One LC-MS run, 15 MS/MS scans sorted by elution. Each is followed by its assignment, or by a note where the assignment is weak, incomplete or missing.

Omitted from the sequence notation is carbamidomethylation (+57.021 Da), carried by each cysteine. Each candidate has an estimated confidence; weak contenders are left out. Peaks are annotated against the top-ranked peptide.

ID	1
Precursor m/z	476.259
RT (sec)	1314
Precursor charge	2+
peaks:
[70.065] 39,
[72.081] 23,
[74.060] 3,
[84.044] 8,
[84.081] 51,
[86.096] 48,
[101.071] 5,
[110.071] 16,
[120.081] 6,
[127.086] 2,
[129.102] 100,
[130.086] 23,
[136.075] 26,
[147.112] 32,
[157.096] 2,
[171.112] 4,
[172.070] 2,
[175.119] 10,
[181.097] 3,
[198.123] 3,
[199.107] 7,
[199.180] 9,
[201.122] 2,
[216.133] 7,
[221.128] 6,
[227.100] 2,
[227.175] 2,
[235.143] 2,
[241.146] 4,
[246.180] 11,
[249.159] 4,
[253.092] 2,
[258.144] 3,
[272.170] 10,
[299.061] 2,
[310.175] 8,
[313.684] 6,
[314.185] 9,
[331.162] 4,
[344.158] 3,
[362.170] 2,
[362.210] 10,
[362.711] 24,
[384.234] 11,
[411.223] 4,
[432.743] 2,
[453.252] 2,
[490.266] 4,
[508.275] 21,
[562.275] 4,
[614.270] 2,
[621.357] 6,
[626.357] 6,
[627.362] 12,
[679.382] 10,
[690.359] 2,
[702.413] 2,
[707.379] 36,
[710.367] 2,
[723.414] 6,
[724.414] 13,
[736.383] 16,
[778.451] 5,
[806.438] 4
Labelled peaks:
Imm-P: 70.065
Imm-T: 74.060
Imm-K-NH3: 84.081
Imm-L/I: 86.096
y1-H2O+: 129.102
y1-NH3+: 130.086
Imm-Y: 136.075
y1+: 147.112
b2-H2O+: 198.123
b2-NH3+: 199.107
b2+: 216.133
y2+: 310.175
b3+: 331.162
int(PTY-H2O): 344.158
int(PTY): 362.170
y3+: 411.223
y7++: 432.743
y4-H2O+: 490.266
y4+: 508.275
y5+: 621.357
y6+: 736.383
Leading candidate: SKDLPTYK - high, 99%
Modified residues: none | Cleavages seen: 7 of 7 | Species: Mytilus edulis | Order taken from the database: none

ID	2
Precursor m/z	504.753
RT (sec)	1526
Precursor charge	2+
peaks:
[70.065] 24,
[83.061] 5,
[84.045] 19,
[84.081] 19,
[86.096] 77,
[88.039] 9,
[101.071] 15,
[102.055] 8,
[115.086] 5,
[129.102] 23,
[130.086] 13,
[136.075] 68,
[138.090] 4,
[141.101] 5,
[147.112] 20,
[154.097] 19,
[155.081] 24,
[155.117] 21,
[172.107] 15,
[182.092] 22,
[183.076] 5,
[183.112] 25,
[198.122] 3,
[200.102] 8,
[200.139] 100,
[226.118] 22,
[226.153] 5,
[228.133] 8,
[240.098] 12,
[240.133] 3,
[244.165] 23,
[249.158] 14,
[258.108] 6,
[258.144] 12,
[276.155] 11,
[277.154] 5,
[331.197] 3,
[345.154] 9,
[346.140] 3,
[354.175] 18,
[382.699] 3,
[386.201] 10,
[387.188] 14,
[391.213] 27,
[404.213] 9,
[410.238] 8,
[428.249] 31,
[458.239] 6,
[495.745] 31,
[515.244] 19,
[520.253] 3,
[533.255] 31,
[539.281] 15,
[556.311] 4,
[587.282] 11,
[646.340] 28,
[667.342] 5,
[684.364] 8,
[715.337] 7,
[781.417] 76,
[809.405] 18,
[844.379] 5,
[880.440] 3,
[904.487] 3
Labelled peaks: none made
Leading candidate: no peptide assigned

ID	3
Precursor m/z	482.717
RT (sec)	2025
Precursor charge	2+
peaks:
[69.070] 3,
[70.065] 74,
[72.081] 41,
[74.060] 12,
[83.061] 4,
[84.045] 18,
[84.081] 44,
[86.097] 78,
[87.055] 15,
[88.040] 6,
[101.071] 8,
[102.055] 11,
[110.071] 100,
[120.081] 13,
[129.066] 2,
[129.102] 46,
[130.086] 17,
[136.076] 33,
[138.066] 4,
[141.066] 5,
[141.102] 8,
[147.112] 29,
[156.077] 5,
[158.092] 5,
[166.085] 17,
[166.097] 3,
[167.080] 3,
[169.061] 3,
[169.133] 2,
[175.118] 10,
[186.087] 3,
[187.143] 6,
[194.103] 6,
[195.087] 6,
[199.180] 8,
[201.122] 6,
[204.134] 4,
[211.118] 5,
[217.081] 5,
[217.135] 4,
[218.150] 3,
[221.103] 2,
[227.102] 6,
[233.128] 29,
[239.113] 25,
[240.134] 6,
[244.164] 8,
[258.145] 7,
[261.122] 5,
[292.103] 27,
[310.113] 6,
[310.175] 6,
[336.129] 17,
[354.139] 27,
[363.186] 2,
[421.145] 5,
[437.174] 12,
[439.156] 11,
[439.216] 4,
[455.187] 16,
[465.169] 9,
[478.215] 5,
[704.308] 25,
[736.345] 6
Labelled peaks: none made
Leading candidate: unidentified

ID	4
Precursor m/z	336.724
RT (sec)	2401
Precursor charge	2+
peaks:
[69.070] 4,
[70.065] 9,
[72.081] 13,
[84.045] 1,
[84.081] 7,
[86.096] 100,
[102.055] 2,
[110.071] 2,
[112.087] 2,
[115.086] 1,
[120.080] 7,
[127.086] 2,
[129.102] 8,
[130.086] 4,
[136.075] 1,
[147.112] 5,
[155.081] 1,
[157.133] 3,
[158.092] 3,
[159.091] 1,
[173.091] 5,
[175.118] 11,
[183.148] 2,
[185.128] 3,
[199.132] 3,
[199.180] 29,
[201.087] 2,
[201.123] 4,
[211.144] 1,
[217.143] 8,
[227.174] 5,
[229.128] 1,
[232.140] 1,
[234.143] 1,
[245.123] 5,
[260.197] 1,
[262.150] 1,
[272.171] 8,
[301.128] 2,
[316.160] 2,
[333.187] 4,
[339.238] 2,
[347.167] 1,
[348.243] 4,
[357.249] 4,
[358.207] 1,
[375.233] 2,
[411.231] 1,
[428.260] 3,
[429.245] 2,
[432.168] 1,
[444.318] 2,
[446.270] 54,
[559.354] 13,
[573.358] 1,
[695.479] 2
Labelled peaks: none made
Leading candidate: no reliable match

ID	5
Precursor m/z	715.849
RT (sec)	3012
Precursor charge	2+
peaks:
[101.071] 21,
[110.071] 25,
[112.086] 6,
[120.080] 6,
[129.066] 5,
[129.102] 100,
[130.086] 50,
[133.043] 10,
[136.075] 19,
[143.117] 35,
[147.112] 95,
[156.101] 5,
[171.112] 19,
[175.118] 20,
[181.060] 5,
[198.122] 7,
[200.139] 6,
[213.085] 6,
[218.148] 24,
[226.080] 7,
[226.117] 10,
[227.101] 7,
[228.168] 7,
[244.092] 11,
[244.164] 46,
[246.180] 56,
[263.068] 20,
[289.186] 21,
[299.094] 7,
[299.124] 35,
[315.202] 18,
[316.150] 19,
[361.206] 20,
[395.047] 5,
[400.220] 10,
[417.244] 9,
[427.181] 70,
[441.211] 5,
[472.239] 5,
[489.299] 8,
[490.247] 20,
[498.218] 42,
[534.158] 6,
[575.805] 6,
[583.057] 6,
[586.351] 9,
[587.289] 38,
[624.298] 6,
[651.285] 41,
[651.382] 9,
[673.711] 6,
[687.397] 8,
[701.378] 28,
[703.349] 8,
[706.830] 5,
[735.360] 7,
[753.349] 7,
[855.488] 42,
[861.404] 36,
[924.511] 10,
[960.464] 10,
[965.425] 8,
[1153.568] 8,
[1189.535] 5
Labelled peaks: none made
Leading candidate: not identified

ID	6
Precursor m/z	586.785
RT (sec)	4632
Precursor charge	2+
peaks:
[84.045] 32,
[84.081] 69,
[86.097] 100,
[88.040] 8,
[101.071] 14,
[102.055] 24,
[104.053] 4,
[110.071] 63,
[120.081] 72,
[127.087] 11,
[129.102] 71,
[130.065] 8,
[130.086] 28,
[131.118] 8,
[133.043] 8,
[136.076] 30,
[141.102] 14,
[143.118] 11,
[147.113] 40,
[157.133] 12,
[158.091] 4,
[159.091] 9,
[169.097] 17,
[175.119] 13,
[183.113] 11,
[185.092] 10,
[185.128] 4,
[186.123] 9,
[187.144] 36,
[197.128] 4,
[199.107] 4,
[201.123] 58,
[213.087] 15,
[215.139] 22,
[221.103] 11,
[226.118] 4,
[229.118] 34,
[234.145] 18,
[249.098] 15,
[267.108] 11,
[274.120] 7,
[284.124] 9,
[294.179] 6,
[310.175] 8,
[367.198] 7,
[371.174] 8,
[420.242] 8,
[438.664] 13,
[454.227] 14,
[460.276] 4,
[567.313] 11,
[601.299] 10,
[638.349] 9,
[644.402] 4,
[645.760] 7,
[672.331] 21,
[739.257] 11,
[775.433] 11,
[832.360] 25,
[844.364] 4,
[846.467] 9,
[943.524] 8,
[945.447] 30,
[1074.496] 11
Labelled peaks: none made
Leading candidate: unassigned

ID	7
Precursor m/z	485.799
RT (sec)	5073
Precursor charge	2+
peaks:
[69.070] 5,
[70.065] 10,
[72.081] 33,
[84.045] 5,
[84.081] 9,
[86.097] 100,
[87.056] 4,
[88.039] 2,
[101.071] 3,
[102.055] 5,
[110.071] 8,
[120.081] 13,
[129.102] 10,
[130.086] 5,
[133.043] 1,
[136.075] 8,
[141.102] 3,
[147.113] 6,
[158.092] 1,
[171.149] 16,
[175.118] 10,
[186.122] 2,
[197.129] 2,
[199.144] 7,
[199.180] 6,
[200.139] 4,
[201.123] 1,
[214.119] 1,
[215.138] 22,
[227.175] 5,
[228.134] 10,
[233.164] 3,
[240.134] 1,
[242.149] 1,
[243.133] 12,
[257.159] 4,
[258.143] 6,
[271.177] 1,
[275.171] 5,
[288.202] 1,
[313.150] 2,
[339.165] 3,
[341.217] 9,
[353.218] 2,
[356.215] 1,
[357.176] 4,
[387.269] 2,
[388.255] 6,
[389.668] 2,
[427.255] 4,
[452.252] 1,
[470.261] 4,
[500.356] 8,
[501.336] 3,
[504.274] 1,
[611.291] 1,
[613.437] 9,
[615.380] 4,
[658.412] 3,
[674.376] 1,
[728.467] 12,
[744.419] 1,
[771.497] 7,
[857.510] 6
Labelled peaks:
Imm-E-H2O: 84.045
Imm-K-NH3: 84.081
Imm-L/I: 86.097
Imm-N: 87.056
Imm-Q: 101.071
Imm-E: 102.055
y1-H2O+: 129.102
y1-NH3+: 130.086
y1+: 147.113
int(LL-CO): 199.180
int(LN-CO): 200.139
a2+: 215.138
int(LL): 227.175
int(LN): 228.134
int(LQ): 242.149
b2+: 243.133
y2-H2O+: 257.159
y2-NH3+: 258.143
y2+: 275.171
int(ELN-H2O): 339.165
int(LNL): 341.217
b3+: 356.215
int(ELN): 357.176
y3+: 388.255
b4-H2O+: 452.252
b4+: 470.261
y4+: 501.336
y5+: 615.380
y6+: 728.467
y7+: 857.510
Leading candidate: IELNLLQK - high, 98%
Modified residues: none | Cleavages seen: 7 of 7 | Order taken from the database: none

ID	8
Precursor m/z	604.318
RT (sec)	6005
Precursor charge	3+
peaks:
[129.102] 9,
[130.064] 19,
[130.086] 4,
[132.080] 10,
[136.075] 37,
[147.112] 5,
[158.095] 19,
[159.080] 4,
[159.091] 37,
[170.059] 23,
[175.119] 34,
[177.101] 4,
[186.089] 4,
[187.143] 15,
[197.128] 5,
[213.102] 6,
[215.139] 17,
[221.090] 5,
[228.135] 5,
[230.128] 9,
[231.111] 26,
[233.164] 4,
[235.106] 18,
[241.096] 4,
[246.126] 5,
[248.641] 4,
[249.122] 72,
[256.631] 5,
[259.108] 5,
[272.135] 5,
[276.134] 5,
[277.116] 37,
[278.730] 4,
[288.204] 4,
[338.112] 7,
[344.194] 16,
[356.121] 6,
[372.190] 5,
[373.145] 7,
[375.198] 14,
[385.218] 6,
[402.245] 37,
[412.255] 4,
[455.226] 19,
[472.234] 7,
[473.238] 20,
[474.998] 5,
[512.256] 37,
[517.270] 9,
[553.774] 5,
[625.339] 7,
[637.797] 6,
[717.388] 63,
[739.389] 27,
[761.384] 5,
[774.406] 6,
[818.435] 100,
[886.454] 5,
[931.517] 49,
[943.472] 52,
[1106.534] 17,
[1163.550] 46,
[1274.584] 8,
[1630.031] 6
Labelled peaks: none made
Leading candidate: not identified

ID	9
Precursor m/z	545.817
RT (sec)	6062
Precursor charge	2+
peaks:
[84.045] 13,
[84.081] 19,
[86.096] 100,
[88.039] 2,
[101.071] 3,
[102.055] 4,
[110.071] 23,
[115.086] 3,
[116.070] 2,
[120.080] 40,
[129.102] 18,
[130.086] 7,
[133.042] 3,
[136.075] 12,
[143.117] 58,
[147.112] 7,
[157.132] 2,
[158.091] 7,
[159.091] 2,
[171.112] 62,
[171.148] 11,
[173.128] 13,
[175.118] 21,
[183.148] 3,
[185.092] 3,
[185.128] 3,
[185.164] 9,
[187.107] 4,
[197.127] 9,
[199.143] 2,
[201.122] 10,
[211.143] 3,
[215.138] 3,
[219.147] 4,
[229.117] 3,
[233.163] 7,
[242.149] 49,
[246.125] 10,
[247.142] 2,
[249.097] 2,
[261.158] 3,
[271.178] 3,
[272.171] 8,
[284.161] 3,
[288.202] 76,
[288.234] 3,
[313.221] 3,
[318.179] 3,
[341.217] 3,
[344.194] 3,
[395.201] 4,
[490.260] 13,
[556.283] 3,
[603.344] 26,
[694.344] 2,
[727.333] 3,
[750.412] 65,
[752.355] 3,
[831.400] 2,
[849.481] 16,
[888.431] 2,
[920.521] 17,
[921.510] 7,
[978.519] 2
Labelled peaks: none made
Leading candidate: unknown

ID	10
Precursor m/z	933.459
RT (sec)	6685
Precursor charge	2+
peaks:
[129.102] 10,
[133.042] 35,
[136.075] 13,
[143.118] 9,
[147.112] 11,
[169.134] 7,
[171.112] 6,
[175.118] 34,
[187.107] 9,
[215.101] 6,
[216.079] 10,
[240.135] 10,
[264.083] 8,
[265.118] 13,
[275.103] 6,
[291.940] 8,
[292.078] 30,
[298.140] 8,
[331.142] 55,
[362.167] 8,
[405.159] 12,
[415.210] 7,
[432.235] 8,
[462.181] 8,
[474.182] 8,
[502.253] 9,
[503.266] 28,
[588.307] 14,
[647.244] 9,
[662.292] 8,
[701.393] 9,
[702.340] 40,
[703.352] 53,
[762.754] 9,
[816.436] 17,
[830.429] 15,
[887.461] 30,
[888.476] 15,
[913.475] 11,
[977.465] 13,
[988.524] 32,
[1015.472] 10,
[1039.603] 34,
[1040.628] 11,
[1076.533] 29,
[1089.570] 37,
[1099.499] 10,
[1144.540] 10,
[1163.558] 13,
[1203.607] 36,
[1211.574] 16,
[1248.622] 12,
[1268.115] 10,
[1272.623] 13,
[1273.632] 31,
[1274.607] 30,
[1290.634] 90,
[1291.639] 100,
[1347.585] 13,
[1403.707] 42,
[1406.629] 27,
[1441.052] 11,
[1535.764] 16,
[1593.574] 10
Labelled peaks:
Imm-C(cam): 133.042
a2+: 143.118
b2+: 171.112
y1+: 175.118
int(CM-CO): 264.083
int(CM): 292.078
b3+: 331.142
int(CML): 405.159
y3-NH3+: 415.210
y3+: 432.235
b4+: 462.181
y4+: 503.266
b6+: 662.292
y6+: 703.352
y7+: 816.436
y8+: 887.461
y9+: 988.524
y10+: 1089.570
b11-H2O+: 1144.540
y11+: 1203.607
y12-H2O+: 1272.623
y12-NH3+: 1273.632
y12+: 1290.634
y12+ 13C: 1291.639
y13+: 1403.707
Leading candidate: AVCMLSNTTAIAEAWAR isolated at M+1 - fairly high, 90%
Modified residues: only the fixed ones | Cleavages seen: 13 of 16 | Order taken from the database: A1-V2, A12-E13, W15-A16

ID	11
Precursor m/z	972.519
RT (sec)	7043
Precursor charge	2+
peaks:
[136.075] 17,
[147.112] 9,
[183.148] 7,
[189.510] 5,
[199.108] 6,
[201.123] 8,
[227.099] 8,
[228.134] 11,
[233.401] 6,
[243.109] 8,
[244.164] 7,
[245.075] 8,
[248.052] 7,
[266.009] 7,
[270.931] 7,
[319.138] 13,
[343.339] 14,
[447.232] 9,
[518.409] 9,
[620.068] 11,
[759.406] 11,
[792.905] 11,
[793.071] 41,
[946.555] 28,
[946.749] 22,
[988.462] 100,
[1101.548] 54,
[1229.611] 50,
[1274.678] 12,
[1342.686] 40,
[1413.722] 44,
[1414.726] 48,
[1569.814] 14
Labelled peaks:
int(PE-CO): 199.108
int(LS): 201.123
int(PE): 227.099
b3+: 228.134
int(GGFG): 319.138
y10+: 988.462
y11+: 1101.548
y12+: 1229.611
y13+: 1342.686
y14+: 1413.722
y14+ 13C: 1414.726
y16+: 1569.814
Leading candidate: LGGFGVAIQLPESGELSGGR - fairly high, 90%
Modified residues: none | Cleavages seen: 7 of 19 | Species: Mytilus edulis | Order taken from the database: L1-G3, G5-V6, P11-R20

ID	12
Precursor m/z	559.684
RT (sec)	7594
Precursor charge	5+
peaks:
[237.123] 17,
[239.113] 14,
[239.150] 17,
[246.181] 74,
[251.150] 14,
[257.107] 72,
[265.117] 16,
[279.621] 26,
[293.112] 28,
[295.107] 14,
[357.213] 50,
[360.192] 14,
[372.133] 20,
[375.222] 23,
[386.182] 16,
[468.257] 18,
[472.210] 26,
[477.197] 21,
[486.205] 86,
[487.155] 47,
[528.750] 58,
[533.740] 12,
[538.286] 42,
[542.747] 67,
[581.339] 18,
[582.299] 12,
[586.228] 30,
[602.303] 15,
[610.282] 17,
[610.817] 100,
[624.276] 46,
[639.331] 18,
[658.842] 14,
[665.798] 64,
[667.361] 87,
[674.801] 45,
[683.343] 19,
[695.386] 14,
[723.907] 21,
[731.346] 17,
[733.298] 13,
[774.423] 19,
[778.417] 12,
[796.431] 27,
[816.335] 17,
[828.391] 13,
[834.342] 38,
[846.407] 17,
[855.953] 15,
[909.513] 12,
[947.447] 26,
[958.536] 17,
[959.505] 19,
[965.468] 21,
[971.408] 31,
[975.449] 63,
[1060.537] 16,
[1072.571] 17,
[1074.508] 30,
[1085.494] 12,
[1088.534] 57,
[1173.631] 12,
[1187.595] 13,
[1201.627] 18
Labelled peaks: none made
Leading candidate: no peptide assigned

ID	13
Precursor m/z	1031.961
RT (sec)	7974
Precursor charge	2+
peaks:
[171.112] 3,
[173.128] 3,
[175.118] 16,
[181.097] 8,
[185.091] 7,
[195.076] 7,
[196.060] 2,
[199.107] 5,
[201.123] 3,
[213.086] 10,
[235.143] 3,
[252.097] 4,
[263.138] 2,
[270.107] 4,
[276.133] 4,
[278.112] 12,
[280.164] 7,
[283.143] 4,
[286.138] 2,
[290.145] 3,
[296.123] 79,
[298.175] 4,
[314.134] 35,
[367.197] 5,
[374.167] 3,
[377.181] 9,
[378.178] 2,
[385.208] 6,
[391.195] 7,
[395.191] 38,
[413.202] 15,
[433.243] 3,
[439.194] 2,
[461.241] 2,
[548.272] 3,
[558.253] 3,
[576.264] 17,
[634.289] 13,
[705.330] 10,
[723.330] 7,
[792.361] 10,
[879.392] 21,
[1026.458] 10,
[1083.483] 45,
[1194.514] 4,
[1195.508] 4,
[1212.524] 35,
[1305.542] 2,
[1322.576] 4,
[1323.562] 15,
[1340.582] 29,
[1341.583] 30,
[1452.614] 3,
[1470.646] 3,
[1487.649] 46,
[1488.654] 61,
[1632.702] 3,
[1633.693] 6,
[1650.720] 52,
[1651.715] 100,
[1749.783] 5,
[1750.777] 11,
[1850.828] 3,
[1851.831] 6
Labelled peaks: none made
Leading candidate: unknown

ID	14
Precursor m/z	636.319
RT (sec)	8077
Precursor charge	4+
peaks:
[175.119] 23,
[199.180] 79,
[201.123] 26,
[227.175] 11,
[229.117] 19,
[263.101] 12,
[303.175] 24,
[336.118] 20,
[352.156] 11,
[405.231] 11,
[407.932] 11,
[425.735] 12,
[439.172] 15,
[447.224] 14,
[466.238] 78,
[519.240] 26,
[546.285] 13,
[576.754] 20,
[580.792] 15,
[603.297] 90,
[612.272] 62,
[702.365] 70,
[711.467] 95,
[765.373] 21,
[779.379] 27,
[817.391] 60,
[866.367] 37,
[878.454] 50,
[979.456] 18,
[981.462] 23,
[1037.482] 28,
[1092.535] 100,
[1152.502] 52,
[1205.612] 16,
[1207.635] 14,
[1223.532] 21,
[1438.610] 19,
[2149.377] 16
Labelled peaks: none made
Leading candidate: none found

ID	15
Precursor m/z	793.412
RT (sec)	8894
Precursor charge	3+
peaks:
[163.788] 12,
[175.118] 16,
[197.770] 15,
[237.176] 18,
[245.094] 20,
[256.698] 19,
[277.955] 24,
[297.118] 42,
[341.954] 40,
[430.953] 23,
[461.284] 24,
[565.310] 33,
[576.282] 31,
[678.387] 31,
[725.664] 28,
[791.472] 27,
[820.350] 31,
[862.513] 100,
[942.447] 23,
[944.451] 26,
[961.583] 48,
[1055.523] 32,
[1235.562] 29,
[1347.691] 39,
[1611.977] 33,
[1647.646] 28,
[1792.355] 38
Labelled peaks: none made
Leading candidate: unknown

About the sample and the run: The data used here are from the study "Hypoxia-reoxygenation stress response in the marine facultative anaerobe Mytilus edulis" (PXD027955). Species sampled: Mytilus edulis. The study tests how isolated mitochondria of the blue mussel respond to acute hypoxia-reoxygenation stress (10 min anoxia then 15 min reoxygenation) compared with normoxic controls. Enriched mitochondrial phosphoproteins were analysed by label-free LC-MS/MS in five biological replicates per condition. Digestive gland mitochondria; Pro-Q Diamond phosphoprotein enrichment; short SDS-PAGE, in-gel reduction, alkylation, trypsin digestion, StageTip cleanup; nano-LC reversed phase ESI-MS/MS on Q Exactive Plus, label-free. Experimental condition: material: digestive gland mitochondria; extract: phosphoprotein enrichment; treatment: normoxic control. Digestion protease: trypsin.